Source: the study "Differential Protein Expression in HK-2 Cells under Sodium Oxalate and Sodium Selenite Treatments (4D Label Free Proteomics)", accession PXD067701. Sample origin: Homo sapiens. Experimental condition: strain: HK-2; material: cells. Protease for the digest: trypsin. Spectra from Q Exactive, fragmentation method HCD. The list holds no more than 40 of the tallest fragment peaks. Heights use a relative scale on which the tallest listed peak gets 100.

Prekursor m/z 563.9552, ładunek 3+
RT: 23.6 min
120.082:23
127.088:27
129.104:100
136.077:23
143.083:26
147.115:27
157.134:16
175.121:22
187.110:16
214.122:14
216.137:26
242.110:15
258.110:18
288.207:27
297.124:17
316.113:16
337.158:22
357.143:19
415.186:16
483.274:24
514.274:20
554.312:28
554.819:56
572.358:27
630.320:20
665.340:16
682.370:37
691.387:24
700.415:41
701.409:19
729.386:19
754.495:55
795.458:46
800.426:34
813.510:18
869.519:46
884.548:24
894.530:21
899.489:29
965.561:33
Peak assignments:
129.104	y1-H2O
136.077	immonium Y
143.083	b2
147.115	y1
258.110	b3
691.387	y6
899.489	y8
Putative IDs:
1. AADAEGYLAHPVNAYK: likely